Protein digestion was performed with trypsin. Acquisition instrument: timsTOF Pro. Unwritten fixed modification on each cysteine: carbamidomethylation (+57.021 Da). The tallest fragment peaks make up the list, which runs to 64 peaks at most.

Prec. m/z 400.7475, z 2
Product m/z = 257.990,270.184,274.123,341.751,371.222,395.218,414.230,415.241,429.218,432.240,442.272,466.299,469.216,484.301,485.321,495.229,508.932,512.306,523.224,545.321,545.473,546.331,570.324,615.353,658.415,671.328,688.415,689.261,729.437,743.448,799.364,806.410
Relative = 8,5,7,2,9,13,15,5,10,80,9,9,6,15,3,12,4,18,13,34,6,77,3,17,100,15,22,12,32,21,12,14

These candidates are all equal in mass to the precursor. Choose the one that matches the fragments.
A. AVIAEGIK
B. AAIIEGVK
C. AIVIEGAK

B = AAIIEGVK.

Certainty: very likely
Ion assignments: 432.240 is y4, 545.321 is y5, 658.415 is y6, 729.437 is y7, 414.230 is y4-H2O